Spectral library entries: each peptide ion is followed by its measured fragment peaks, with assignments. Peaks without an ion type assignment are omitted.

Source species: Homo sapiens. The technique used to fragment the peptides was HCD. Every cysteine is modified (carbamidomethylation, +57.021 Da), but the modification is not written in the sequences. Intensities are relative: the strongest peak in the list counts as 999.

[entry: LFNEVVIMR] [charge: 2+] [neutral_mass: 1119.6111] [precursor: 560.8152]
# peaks
	pico 120.082 intens. 818 = F immonium
	pico 158.093 intens. 44 = y1-17
	pico 175.120 intens. 308 = y1
	pico 185.166 intens. 41 = int(VI-28)
	pico 199.145 intens. 27 = int(VV)
	pico 213.161 intens. 37 = int(VI)
	pico 216.099 intens. 51 = int(NE-28)
	pico 217.138 intens. 28 = int(IM-28)
	pico 226.083 intens. 128 = int(NE-18)
	pico 233.166 intens. 826 = a2
	pico 244.094 intens. 176 = int(NE)
	pico 245.133 intens. 29 = int(IM)
	pico 261.161 intens. 150 = b2
	pico 262.120 intens. 123 = int(FN)
	pico 289.134 intens. 126 = y2-17
	pico 306.161 intens. 145 = y2
	pico 310.178 intens. 23 = int(EVV-18)
	pico 312.231 intens. 20 = int(VVI)
	pico 325.153 intens. 51 = int(NEV-18)
	pico 328.187 intens. 18 = int(EVV)
	pico 343.163 intens. 189 = int(NEV)
	pico 375.204 intens. 49 = b3
	pico 391.164 intens. 49 = int(FNE)
	pico 402.219 intens. 71 = y3-17
	pico 419.246 intens. 270 = y3
	pico 442.235 intens. 78 = int(NEVV)
	pico 487.221 intens. 17 = b4-17
	pico 490.233 intens. 23 = int(FNEV)
	pico 501.288 intens. 40 = y4-17
	pico 504.250 intens. 33 = b4
	pico 518.315 intens. 737 = y4
	pico 617.384 intens. 664 = y5
	pico 728.416 intens. 58 = y6-18
	pico 746.427 intens. 330 = y6
	pico 842.459 intens. 21 = y7-18
	pico 843.443 intens. 151 = y7-17
	pico 860.470 intens. 999 = y7
	pico 990.514 intens. 61 = y8-17
	pico 1007.540 intens. 147 = y8
END
ID confidence: high, 99%